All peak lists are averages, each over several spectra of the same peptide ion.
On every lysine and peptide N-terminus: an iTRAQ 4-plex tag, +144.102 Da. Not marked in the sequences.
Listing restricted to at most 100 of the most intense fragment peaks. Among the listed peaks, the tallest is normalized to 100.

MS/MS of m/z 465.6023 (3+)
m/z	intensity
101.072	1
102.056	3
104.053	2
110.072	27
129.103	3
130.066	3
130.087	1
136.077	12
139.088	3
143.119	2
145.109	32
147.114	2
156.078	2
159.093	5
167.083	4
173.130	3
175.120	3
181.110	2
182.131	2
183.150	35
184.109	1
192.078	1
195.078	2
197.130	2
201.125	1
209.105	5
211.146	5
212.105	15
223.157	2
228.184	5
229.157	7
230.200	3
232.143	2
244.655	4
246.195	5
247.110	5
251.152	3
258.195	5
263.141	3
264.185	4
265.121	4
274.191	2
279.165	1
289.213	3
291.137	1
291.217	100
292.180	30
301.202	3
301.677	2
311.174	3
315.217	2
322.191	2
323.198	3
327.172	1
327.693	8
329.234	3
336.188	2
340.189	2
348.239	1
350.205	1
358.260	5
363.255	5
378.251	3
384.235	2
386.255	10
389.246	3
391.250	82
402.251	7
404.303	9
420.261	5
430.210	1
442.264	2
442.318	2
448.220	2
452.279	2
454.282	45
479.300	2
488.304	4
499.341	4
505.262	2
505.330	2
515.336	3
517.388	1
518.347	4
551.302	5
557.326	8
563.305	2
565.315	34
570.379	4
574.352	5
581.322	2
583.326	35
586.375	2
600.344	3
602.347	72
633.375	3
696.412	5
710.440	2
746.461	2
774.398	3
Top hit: FVPNPIEYK [confident]
Chemical formula: C62[13C]6H103N13[15N]2O16
Theoretical neutral mass: 1393.7849 Da
Intensity explained: 67%
Annotated peaks: immonium E = 102.056 | immonium Y = 136.077 | cleaved tag = 145.109 | internal-PI-CO = 183.150 | internal-PN-CO = 184.109 | internal-VP = 197.130 | internal-PI = 211.146 | internal-PN = 212.105 | a1 = 264.185 | y1-NH3 = 274.191 | y1 = 291.217 | b1 = 292.180 | internal-VPN = 311.174 | internal-PIE = 340.189 | a2 = 363.255 | b2 = 391.250 | y2 = 454.282 | b3 = 488.304 | y3-H2O = 565.315 | a4 = 574.352 | y3 = 583.326 | b4 = 602.347 | y4 = 696.412

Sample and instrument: This sample is of Plasmodium falciparum origin. The technique used to fragment the peptides was HCD.